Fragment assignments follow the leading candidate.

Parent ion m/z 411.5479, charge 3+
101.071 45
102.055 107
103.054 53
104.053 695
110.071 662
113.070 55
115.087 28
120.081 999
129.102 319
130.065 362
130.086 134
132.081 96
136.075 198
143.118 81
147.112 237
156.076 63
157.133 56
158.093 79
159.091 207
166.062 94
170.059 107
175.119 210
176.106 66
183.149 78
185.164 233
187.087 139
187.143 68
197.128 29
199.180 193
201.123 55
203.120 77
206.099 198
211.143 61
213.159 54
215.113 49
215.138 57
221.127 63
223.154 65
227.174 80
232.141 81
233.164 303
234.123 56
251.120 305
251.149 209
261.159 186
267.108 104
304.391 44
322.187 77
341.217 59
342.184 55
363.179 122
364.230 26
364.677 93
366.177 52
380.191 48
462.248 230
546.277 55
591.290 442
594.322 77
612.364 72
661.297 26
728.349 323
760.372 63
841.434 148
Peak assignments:
| m/z | ion |
|---|---|
| 102.055 | imm. E |
| 104.053 | imm. M |
| 110.071 | imm. H |
| 120.081 | imm. F |
| 158.093 | y1-NH3 |
| 175.119 | y1 |
| 199.180 | internal-II-CO |
| 215.113 | y2-NH3 |
| 223.154 | internal-IH-CO |
| 227.174 | internal-II |
| 232.141 | y2 |
| 233.164 | internal-FI-CO |
| 251.120 | a2 |
| 251.149 | internal-IH |
| 261.159 | internal-FI |
| 267.108 | internal-HE |
| 363.179 | y3 |
| 364.230 | internal-IIH |
| 364.677 | y6^2 |
| 366.177 | internal-HEV |
| 380.191 | internal-IHE |
| 462.248 | y4 |
| 591.290 | y5 |
| 728.349 | y6 |
| 841.434 | y7 |
Peptide: MFIIHEVMGR [99%]
PTMs: none | Elemental formula: C55H89N15O13S2 | Calculated mass: 1231.6206 Da | Precursor mass error: +1.1 ppm | Share of listed intensity explained: 60% | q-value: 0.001 | Protein match: Phosphofructokinase domain-containing protein (PCOR1329_LOCUS20367, A0ABN9RGM1) | Precursor neutral mass: 1231.622 Da | Order not fixed by the main ion series: M1-I3

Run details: The sample under study is from Prorocentrum donghaiense. Experimental condition: material: cells (field phytoplankton); setting: coastal sea, dinoflagellate bloom area; extract: tryptic peptides, high-pH reversed-phase fraction. Proteins were digested with trypsin. The mass spectrometer used was Q Exactive HF, with HCD as the fragmentation method.